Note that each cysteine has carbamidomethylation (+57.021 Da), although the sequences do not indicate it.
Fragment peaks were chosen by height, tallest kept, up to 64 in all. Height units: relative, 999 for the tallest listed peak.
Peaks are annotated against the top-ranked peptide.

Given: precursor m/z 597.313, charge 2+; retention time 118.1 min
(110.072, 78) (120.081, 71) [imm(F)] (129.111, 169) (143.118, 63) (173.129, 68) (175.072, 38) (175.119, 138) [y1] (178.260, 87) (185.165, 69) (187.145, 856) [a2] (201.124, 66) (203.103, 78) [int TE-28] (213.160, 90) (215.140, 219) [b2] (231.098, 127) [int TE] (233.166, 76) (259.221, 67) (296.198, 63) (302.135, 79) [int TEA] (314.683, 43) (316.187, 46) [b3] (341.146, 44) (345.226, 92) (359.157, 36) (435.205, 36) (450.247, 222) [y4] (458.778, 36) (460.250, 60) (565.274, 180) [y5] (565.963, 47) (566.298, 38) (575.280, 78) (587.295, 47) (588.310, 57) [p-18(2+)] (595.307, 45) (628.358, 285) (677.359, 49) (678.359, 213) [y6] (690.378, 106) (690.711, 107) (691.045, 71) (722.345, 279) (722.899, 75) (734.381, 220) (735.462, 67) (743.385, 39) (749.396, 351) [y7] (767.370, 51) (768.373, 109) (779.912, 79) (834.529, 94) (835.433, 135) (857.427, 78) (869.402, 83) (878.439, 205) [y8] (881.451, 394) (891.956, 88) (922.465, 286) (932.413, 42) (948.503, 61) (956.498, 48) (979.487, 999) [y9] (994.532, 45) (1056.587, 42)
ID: TITEALDGFAR (confidence 0.99)
PTMs: none
Chemical formula: C52H84N14O18
Theoretical neutral mass: 1192.6088 Da
Matched intensity: 46%
Cleavages seen: 7 of 10
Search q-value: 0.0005
Protein: 3-hydroxyisobutyryl-CoA hydrolase (RHE_CH00571, Q2KCP7)
Location: 35-45
Organism: Rhizobium etli
Precursor neutral mass: 1192.611 Da
Probably mixed in: LSIFGSTGSIGR/2 at m/z 597.83, with b2 201.124, y3 345.226, y7 677.359, y8 734.381, y9 881.451, y10 994.532

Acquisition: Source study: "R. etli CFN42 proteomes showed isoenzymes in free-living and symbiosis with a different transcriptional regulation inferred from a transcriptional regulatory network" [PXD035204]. Organism: Rhizobium etli CFN 42. Sample details: strain: CFN42; material: free-living cells; setting: free-living culture; time: 6 h growth; medium: minimal medium with ammonium chloride and succinate. The peptides come from proteins digested with trypsin. The spectra come from LTQ, and fragmentation was by HCD.